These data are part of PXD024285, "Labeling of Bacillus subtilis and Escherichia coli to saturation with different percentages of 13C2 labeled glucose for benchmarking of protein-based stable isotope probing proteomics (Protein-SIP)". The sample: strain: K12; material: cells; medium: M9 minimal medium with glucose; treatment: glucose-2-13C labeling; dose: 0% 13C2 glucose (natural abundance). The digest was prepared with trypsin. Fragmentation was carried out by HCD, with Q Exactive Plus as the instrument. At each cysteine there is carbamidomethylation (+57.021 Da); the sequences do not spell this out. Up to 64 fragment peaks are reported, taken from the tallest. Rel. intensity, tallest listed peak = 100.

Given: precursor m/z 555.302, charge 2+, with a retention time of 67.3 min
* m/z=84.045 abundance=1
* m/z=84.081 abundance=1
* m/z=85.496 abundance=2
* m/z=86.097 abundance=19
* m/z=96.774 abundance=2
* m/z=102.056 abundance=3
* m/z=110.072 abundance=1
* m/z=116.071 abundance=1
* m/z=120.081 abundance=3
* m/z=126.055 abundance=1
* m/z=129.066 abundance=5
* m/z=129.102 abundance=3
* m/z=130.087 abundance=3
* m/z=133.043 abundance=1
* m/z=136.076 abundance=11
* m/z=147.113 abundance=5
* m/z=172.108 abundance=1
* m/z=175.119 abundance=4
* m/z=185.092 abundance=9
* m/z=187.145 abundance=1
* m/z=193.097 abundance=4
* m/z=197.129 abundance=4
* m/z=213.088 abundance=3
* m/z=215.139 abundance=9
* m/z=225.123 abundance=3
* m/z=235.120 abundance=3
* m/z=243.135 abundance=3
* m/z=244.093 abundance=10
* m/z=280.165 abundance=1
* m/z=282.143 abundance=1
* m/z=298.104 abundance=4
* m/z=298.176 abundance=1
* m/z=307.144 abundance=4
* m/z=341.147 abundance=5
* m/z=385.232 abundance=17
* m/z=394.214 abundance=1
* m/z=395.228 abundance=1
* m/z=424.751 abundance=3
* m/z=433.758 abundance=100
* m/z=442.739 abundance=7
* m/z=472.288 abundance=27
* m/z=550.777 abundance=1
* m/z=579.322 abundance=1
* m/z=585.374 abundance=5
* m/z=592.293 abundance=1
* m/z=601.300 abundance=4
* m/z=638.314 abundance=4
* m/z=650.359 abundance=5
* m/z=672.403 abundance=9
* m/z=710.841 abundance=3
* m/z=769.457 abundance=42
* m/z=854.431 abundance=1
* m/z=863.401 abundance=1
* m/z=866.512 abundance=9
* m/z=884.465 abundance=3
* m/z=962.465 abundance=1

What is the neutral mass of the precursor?
1108.589 Da, where the mass equals 2 times (m/z − 1.00728).

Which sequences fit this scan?
AGDPPSIPLSR
Probability correct: 0.99

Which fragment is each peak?
433.758 (y8++); 769.457 (y7); 472.288 (y4); 86.097 (imm. L/I); 385.232 (y7++); 244.093 (b3); 185.092 (internal PS); 672.403 (y6); 866.512 (y8); 585.374 (y5); 129.066 (b2); 341.147 (b4); 638.314 (b7); 175.119 (y1); 213.088 (internal DP); 424.751 (y8-H2O++); 395.228 (internal PPSI); 282.143 (internal PPS); 298.176 (internal PSI); 280.165 (internal PSI-H2O)

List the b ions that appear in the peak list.
b2, b3, b4 and b7.

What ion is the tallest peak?
At m/z 433.758 the ion is y8++, which denotes the last 8 residues (PPSIPLSR), charge 2+.

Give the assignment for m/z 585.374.
m/z 585.374 represents y5, namely the last 5 residues (IPLSR), charge 1+.